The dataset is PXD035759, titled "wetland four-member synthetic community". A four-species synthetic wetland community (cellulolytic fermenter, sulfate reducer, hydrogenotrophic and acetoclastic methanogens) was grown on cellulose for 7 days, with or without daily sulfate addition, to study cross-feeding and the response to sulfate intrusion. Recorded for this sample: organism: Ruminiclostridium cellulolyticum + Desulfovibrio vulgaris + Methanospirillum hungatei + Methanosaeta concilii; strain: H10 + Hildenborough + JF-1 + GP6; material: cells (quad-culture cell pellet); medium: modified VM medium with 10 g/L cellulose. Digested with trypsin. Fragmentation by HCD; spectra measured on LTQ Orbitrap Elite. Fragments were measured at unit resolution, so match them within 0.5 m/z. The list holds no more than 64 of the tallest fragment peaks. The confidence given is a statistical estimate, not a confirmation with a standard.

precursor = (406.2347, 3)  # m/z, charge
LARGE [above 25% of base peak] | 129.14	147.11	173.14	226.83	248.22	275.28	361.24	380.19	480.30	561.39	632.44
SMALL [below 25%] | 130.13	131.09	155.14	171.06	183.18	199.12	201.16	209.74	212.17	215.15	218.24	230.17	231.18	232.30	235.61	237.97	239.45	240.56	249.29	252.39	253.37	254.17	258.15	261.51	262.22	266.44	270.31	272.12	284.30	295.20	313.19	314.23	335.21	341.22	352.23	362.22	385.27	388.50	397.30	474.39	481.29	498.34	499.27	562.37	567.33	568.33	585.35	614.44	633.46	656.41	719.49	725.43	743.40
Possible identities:
1. KGPNTSASIITK, confident, 99%
Elemental formula: C52H93N15O18; Theoretical neutral mass: 1215.6823 Da; Error: -0.0 ppm; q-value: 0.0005; Protein match: NLP/P60 protein (Ccel_1956, B8I3G1); Stretches of unproven order: K1-N4
Ion assignments:
mz,ion
129.14,y1-H2O
147.11,y1
199.12,b4++
230.17,y2-H2O
248.22,y2
361.24,y3
362.22,y3 isotope
397.30,b4
474.39,y4
480.30,b5-H2O
498.34,b5
499.27,b5 isotope
561.39,y5
562.37,y5 isotope
567.33,b6-H2O
568.33,b6-H2O isotope
585.35,b6
632.44,y6
633.46,y6 isotope
656.41,b7
719.49,y7
725.43,b8-H2O
743.40,b8